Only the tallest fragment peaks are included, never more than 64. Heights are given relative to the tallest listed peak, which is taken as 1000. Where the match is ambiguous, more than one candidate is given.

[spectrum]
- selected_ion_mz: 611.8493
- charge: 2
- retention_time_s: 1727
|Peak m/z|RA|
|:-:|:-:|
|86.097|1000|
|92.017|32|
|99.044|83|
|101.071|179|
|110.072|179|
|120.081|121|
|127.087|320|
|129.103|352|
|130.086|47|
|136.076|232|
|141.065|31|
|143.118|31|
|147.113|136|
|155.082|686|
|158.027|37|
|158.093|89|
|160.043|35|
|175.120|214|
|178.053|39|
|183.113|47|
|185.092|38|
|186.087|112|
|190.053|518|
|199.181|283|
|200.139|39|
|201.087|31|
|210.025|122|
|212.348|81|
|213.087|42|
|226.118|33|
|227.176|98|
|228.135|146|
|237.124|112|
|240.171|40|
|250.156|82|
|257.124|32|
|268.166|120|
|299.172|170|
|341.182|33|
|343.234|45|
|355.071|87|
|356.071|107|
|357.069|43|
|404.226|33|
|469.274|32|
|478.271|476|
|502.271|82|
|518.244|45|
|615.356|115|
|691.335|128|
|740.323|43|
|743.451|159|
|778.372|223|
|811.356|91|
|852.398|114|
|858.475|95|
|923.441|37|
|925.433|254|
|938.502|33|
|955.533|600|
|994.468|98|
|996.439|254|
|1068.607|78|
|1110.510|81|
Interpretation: GPLPDKLQQAR (very strong)
PTMs: none
Molecular formula: C53H91N17O16
Mass error: +0.9 ppm
Matched intensity: 48%
Bond coverage: 7 of 10
Peptide ends: one end was not made by the enzyme
Stretches of unproven order: G1-P2, Q8-A10
Matched peaks: imm L/I = 86.10, imm Q = 101.07, a2 = 127.09, b2 = 155.08, y1-NH3 = 158.09, y1 = 175.12, int(PD-CO) = 185.09, int(PD) = 213.09, a3 = 240.17, b3-H2O = 250.16, int(QQ) = 257.12, b3 = 268.17, int(PDK) = 341.18, y8-H2O++ = 469.27, y8++ = 478.27, y4 = 502.27, y5 = 615.36, y6 = 743.45, y7 = 858.48, y8-NH3 = 938.50, y8 = 955.53, y9 = 1068.61

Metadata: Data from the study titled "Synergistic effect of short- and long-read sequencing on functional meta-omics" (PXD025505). Sample conditions: organism: human gut metagenome; material: feces; clinical group: healthy; extract: protein fraction from sequential DNA/RNA/protein extraction, in-gel tryptic digest. Proteins were cut into peptides with trypsin. Mass spectrometer: Q Exactive HF.